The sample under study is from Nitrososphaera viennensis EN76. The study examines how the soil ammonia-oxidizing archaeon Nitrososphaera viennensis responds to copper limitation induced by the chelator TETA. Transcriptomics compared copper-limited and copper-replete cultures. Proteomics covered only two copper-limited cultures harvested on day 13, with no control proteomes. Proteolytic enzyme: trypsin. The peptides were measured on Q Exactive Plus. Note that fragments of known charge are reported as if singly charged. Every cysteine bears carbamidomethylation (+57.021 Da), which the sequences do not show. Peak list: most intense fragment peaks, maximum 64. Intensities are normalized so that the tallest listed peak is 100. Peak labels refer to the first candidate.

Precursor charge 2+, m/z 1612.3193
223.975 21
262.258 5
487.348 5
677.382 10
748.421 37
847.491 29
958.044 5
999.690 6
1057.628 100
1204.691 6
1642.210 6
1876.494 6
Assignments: y7 677.382 | y8 +A 748.421 | y9 +V 847.491 | y11 +PI 1057.628 | y12 +F 1204.691
Rank 1: MTIGDVGQSAQGFLDSQGNLFPIVAGSTLTAK [60%]
Observed mass: 3222.624 Da